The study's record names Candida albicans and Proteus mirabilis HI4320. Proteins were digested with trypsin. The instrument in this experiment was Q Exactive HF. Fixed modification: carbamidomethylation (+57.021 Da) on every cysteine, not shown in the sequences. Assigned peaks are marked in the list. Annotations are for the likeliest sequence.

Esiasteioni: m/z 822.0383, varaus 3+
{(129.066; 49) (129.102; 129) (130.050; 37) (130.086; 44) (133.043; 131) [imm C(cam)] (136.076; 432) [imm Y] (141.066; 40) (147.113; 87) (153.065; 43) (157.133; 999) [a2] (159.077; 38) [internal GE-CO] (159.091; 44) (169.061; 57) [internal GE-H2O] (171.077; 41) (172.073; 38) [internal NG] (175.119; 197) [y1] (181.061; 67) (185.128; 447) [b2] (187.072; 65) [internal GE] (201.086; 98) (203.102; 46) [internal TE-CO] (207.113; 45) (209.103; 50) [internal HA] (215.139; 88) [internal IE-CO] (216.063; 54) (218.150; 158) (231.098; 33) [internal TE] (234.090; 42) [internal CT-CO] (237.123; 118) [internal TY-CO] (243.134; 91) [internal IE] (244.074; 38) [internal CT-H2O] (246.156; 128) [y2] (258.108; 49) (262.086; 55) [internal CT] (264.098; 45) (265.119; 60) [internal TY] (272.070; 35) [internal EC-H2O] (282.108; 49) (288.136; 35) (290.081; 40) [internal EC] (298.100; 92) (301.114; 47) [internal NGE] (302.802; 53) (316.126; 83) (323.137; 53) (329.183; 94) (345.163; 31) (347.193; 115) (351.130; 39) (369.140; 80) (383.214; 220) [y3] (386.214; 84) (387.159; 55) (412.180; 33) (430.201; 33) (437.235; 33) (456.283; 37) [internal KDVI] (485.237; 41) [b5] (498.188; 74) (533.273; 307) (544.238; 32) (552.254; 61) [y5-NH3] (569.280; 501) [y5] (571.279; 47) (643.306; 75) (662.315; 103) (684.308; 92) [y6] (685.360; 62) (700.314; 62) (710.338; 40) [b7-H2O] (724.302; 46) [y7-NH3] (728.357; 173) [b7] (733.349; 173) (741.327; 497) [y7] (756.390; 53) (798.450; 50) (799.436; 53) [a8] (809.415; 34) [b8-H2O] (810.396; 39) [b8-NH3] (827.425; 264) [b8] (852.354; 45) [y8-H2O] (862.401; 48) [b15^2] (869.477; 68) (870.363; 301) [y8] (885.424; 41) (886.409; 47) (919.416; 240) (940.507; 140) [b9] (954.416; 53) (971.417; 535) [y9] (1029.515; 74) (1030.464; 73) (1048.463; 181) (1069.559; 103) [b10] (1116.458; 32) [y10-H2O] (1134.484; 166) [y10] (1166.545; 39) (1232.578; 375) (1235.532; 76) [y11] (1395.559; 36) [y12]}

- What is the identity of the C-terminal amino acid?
  It is arginine (R).

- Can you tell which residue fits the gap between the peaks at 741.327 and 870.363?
  gap=129.036; residue=glutamate (E); residue mass=129.043

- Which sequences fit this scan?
  ALNGEKDVIECTYTEGDGEHAR, probability 99%
Apparently also in the isolation window: SFNEHCAIGIEPNR, 2+, precursor 822.38. Ions: y3 386.21, y6 685.36, y7 798.45, y9 1029.52